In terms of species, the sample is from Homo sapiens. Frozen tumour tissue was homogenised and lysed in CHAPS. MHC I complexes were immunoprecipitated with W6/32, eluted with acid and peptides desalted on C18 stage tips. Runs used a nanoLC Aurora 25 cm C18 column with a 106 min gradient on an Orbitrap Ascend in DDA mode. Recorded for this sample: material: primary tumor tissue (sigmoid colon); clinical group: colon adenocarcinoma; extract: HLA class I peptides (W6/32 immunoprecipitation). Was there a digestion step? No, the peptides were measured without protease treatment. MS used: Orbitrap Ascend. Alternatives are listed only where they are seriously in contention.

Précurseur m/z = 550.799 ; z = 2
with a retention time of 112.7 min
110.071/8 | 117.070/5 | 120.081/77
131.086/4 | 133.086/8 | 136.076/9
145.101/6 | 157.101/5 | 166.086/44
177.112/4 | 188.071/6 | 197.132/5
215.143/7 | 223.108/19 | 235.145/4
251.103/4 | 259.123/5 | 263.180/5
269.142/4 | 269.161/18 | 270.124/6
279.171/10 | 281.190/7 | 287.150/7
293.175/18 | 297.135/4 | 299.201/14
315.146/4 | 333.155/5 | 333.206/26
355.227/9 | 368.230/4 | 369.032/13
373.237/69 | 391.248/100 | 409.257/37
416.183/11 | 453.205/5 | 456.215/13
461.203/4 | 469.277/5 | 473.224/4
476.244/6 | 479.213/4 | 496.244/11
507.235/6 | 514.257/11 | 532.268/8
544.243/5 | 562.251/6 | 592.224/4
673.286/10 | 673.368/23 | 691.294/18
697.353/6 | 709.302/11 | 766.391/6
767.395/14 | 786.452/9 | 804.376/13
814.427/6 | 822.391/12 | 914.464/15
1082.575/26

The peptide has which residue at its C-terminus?
L/I = leucine or isoleucine.

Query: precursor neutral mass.
First m/z − 1.00728, then × 2: 1099.583 Da.

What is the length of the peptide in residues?
A total of 9 residues.

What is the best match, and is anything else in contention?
{"QWLGFTVHI": "secure"}

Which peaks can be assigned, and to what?
110.07 (imm H), 120.08 (imm F), 235.15 (y4 2+), 269.16 (y2), 287.15 (a2), 297.14 (b2-H2O), 315.15 (b2), 368.23 (y3), 469.28 (y4), 476.24 (b8-H2O 2+), 673.37 (y6), 786.45 (y7), 814.43 (b7-H2O)

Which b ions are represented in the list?
b2.

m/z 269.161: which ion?
mz=269.161; ion=y2; description=the last 2 residues (HI), charge 1+

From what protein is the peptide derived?
Caspase-10 (CASP10, Q92851), residues 315 to 323.

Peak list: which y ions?
y2, y3, y4, y6 and y7.